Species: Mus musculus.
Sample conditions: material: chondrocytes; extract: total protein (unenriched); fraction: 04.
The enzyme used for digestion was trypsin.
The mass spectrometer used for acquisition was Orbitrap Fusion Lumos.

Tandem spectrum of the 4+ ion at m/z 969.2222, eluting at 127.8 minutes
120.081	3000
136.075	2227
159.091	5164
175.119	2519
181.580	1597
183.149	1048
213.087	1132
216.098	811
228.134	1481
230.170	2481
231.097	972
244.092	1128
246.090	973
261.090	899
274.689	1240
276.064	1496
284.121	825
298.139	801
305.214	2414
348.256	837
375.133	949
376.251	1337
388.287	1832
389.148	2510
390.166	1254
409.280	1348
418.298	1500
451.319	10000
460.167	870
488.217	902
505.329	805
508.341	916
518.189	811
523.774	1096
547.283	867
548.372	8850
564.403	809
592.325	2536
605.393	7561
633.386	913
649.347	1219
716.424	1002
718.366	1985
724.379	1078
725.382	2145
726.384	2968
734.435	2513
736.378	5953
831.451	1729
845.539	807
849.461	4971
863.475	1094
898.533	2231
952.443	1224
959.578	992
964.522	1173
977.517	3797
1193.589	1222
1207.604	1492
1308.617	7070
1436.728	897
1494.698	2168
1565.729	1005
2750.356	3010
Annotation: 451.319 = y1, 548.372 = y2, 605.393 = y3, 1308.617 = b10, 736.378 = b5, 159.091 = imm(W), 849.461 = b6, 977.517 = b7, 592.325 = b3, 734.435 = y4, 389.148 = IC(cam)D internal, 305.214 = tag ion, 1494.698 = b11, 718.366 = b5-H2O, 831.451 = b6-H2O, 276.064 = C(cam)D internal, 1207.604 = y8, 228.134 = LN internal, 376.251 = b1, 274.689 = y2²⁺, 1193.589 = b9, 649.347 = b4, 964.522 = y6, 213.087 = ET-H2O internal, 244.092 = NE internal, 863.475 = y5, 1565.729 = b12, 716.424 = y4-H2O, 246.090 = NM internal, 231.097 = ET internal, 375.133 = NME internal, 488.217 = LNME internal, 261.090 = ME internal, 460.167 = QSED internal, 547.283 = y7²⁺, 348.256 = a1, 284.121 = EGP internal, 518.189 = SEDW internal, 216.098 = QS internal
Best match: (tmtpro)-ATDGSLQSEDWALNMEIC(cam)DIINETEEGPK(tmtpro)
Estimated probability: 0.99
Alternatives: none found
Elemental formula: C152[13C]14H263N37[15N]4O60S2; Explained intensity: 71%; Cleavages seen: 18 of 28; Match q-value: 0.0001; Source protein: Target of Myb1 membrane trafficking protein (Tom1, O88746); Location: 20-48; Protein's organism: Mus musculus; Precursor neutral mass: 3872.860 Da